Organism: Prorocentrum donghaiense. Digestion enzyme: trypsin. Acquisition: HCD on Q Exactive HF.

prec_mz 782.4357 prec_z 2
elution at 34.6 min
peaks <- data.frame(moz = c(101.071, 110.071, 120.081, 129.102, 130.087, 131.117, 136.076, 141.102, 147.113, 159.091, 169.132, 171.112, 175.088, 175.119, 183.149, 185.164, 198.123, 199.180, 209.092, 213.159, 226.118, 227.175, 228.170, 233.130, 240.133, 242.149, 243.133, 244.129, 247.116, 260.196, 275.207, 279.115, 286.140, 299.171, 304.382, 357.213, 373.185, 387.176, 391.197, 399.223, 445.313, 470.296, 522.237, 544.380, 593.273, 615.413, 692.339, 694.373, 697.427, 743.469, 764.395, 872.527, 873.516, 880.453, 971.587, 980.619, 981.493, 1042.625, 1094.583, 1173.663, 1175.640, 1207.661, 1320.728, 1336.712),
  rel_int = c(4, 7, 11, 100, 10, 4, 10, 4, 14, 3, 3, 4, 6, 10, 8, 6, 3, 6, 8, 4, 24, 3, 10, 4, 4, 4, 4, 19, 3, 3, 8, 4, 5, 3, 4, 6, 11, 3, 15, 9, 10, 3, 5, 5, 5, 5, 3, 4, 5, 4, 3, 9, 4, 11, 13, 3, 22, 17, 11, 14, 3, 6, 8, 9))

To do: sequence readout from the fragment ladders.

The precursor, m/z 782.4357 with charge state 2+, has neutral mass 1562.857 Da.

y-ion series, C-terminus onward, starting at 19.018 (water plus a proton):
y1 147.113: +128.095 = K
y2 275.207: +128.094 = K
y4 445.313: +170.106 = a gap consistent with A + V, or G + L/I
y5 544.380: +99.067 = V
y6 615.413: +71.033 = A
y7 743.469: +128.056 = Q
y9 971.587: +228.118 = a gap consistent with D + L/I, or E + V
y10 1042.625: +71.038 = A
y11 1173.663: +131.038 = M
y12 1320.728: +147.065 = F
Interval from the last y ion to the full peptide (MH+): 243.14 = a gap consistent with D + K, or R + S

b ladder, starting at 1.007 for a proton, read from the N-terminus:
b2 244.129: +243.122 = a gap consistent with D + K, or R + S
b3 391.197: +147.068 = F
b4 522.237: +131.040 = M
b5 593.273: +71.036 = A
b6 692.339: +99.066 = V

Between the cleavages of b 692.339 and y 743.469, by the precursor mass: 129.06 = E

Together the steps give {243.122}FMAVEQAV{170.106}KK, with each open stretch written as its mass.

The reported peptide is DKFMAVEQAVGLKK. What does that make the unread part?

- DK: calculated 243.122, observed 243.122
- GL: calculated 170.106, observed 170.106
Its calculated mass is 1562.849 Da, and the precursor gives 1562.857.

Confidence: 99%
Fragment annotation:
ion	m/z
y1-H2O	129.102
b2-H2O	226.118
b2	244.129
y10	1042.625
b3	391.197
y1	147.113
y11	1173.663
y9	971.587
b3-H2O	373.185
immonium F	120.081
y1-NH3	130.087
y4	445.313
y12	1320.728
y2	275.207
b5	593.273
y5	544.380
b4	522.237
y6	615.413
y7	743.469
immonium Q	101.071
b6	692.339
internal QAV	299.171